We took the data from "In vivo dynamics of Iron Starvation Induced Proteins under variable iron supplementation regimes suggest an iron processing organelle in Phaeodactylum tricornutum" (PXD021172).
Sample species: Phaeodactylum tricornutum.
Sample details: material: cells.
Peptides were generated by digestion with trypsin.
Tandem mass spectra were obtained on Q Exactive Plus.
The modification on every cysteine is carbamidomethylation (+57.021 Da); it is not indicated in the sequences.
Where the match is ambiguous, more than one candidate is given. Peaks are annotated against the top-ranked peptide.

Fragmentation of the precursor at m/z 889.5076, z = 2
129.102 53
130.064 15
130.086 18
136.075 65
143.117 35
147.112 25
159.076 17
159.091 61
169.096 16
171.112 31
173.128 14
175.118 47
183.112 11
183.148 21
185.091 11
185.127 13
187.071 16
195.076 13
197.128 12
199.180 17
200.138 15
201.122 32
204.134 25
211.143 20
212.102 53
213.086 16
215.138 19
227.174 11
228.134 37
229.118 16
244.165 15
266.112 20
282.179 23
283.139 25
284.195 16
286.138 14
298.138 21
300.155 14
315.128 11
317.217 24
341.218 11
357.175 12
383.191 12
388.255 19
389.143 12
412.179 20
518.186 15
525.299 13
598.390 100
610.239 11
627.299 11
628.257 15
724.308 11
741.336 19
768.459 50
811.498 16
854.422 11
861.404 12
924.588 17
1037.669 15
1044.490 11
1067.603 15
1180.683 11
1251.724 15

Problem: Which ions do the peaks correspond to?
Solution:
* 147.112 = y1
* 244.165 = y2
* 768.459 = y7
* 1067.603 = y10
* 1180.683 = y11
* 1251.724 = y12
* 228.134 = b2
* 357.175 = b3
* 129.102 = y1-H2O
* 130.086 = y1-NH3
* 525.299 = y10-H2O(2+)
* 200.138 = a2

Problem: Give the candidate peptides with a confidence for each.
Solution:
#1 VQEGIALALDPSINLPK (prob. 99%)